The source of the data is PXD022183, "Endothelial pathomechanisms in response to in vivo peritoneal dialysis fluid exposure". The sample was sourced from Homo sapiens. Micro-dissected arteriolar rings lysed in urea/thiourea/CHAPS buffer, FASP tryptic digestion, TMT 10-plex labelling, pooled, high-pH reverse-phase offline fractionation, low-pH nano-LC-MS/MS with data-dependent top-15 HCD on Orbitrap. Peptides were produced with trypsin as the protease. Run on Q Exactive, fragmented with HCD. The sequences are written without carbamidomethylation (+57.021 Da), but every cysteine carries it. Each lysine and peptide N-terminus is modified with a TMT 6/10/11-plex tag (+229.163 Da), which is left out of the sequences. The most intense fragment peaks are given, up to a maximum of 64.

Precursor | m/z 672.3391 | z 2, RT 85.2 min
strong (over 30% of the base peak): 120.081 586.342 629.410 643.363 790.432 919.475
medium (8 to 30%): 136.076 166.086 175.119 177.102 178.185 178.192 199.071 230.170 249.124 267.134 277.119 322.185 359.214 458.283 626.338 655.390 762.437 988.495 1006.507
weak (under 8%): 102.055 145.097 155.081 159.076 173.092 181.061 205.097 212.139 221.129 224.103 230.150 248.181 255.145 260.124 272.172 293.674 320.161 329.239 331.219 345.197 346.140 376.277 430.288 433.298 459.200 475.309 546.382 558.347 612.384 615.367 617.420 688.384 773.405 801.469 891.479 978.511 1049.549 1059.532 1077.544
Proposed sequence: EVQGFESATF
Conf.: 0.99
Modified residues: only the fixed ones | Molecular formula: C58[13C]4H91N12[15N]O20 | Matched intensity: 74% | Measured neutral mass: 1342.664 Da | Termini: one end was not made by the enzyme | Residues the ladder does not order: none
What each peak is: 102.055 is immonium E; 120.081 is immonium F; 145.097 is int. AT-CO; 155.081 is int. AT-H2O; 159.076 is int. SA; 166.086 is y1+; 173.092 is int. AT; 177.102 is int. GF-CO; 205.097 is int. GF; 230.170 is tag ion; 249.124 is y2-H2O+; 260.124 is int. SAT; 267.134 is y2+; 277.119 is int. FE; 320.161 is y3-H2O+; 331.219 is a1+; 359.214 is b1+; 430.288 is a2+; 458.283 is b2+; 558.347 is a3+; 586.342 is b3+; 615.367 is a4+; 626.338 is b4-NH3+; 643.363 is b4+; 762.437 is a5+; 773.405 is b5-NH3+; 790.432 is b5+; 891.479 is a6+; 919.475 is b6+; 978.511 is a7+; 988.495 is b7-H2O+; 1006.507 is b7+; 1049.549 is a8+; 1059.532 is b8-H2O+; 1077.544 is b8+